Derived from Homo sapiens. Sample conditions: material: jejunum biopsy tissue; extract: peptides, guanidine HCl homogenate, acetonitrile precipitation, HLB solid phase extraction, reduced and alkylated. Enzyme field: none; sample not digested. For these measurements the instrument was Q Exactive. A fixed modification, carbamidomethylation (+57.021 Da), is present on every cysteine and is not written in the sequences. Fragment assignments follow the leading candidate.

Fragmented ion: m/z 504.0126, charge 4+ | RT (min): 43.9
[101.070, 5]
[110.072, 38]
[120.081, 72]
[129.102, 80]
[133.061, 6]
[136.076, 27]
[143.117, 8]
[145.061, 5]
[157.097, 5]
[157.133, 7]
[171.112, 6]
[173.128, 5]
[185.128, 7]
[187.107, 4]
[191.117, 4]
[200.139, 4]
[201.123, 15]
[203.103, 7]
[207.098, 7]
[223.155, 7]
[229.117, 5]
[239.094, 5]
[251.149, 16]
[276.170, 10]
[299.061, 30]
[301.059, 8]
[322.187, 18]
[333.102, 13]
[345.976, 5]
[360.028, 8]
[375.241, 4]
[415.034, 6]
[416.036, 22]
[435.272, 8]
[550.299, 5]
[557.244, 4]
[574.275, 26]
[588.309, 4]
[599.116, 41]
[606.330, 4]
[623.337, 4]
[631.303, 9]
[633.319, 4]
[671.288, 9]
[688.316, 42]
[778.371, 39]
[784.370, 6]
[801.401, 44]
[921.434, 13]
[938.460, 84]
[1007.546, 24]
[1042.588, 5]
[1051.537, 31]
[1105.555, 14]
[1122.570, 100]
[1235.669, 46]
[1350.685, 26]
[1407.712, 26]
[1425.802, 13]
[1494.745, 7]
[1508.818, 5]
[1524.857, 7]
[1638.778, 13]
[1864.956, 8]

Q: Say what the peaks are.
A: H immonium (110.07) | F immonium (120.08) | int(VG-CO) (129.10) | y1 (133.06) | int(GS) (145.06) | int(VG) (157.10) | int(IA-CO) (157.13) | int(IA) (185.13) | int(DI-CO) (201.12) | int(LH-CO) (223.16) | int(DI) (229.12) | int(LH) (251.15) | b2 (276.17) | int(ALH) (322.19) | b3 (375.24) | int(IALH) (435.27) | y5-NH3 (557.24) | y5 (574.28) | b6-H2O (588.31) | b6 (606.33) | y6-NH3 (671.29) | y6 (688.32) | b8 (778.37) | y7-NH3 (784.37) | y7 (801.40) | y8-NH3 (921.43) | y8 (938.46) | y9 (1051.54) | y10-NH3 (1105.56) | y10 (1122.57) | y11 (1235.67) | y12 (1350.69) | y13 (1407.71) | y14 (1494.75) | y16 (1638.78)

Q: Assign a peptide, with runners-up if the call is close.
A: FKVGSSGDIALHINPRMGN (prob. 98%)

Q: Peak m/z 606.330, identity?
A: m/z 606.330 is b6: the first 6 residues (FKVGSS), charge 1+.

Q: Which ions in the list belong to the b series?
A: b2, b3, b6 and b8.

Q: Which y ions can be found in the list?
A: y1, y5, y6, y7, y8, y9, y10, y11, y12, y13, y14 and y16.

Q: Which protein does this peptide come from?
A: Galectin-4 (LGALS4, P56470), residues 225 to 243.